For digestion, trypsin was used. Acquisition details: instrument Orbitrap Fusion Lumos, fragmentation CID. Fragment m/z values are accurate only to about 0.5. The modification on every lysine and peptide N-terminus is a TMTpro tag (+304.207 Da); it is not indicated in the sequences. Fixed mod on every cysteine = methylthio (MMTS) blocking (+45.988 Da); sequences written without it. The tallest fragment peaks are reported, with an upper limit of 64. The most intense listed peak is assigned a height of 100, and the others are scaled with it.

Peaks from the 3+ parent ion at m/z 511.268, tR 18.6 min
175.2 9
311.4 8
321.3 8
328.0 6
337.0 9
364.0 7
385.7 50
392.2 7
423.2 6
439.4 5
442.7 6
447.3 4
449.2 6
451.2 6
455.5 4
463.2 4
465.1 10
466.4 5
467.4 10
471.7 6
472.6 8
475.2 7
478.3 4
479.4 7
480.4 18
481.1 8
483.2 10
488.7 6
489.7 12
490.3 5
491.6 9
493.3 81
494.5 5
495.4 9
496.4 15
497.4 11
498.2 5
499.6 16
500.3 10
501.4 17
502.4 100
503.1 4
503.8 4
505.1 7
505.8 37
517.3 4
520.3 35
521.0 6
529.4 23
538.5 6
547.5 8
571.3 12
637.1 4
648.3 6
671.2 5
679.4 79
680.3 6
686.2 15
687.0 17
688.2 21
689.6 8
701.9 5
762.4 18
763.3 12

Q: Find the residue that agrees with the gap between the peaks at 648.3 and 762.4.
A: For a gap of 114.1, the match is asparagine (N), with residue mass 114.0.

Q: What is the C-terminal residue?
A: Residue: arginine (R).

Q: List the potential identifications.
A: RGHDNTGVTDR
Confidence: confident, 99%

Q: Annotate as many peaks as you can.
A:
| m/z | ion |
|---|---|
| 175.2 | y1 |
| 385.7 | b4²⁺ |
| 439.4 | y8²⁺ |
| 442.7 | b5²⁺ |
| 493.3 | b6²⁺ |
| 500.3 | b2-H2O |
| 501.4 | b2-NH3 |
| 571.3 | b8²⁺ |
| 648.3 | y6 |
| 679.4 | b10²⁺ |
| 762.4 | y7 |